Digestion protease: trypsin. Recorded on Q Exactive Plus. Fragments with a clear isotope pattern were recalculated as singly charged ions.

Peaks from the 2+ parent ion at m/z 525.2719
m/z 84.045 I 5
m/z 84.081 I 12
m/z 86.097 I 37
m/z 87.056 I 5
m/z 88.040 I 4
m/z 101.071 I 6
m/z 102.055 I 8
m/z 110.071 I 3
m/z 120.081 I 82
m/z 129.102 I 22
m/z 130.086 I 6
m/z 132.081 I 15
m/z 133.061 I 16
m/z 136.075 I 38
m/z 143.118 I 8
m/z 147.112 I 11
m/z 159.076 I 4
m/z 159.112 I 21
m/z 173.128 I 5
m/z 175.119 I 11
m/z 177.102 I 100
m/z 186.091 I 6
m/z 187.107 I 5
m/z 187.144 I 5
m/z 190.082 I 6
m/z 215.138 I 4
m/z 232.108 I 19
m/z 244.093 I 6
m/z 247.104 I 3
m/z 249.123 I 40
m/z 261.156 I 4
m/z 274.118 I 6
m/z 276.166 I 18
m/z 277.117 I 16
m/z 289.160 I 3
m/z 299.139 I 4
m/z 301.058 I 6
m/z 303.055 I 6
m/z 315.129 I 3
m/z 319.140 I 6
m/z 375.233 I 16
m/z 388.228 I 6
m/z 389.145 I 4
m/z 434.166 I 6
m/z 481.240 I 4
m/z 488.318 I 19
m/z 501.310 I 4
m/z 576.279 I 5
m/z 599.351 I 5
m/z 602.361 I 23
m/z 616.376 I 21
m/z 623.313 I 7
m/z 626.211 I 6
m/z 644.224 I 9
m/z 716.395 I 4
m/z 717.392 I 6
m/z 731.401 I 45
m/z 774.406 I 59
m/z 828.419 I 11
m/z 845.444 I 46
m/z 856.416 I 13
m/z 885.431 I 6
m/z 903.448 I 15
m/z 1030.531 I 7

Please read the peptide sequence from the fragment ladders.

Neutral mass 1048.529 Da (precursor m/z 525.2719, 2+).

The y ladder begins at 19.018 (water plus a proton) and is read from the C-terminus:
y1 175.119: +156.101 = R
y2 276.166: +101.047 = T
y3 375.233: +99.067 = V
y4 488.318: +113.085 = L/I
y5 616.376: +128.058 = Q
y6 731.401: +115.025 = D
y7 845.444: +114.043 = N
From the last y ion up to MH+: 204.09 = F with the terminal +57.02

b ions: N-terminus first, starting mass one proton (1.007):
b(n) 319.140: +318.133 = a gap that this step does not resolve
b(n) 434.166: +115.026 = D

Match = (+57.02)-FNDQLVTR, mass (calc.) = 1048.530 Da. The mass differences alone cannot distinguish L from I.

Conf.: 0.85
Labelled peaks: y1 +R at 175.119; y2 +T at 276.166; y3 +V at 375.233; y4 +L at 488.318; y5 +Q at 616.376; y6 +D at 731.401; y7 +N at 845.444; b2 +(+57.02)-FN at 319.140; b3 +D at 434.166; y5-NH3 at 599.351; y7-NH3 at 828.419; a1 at 177.102; internal-DQ at 244.093; imm(Q-NH3) at 84.045; imm(L/I) at 86.097; imm(N) at 87.056; imm(D) at 88.040; imm(Q) at 101.071; imm(F) at 120.081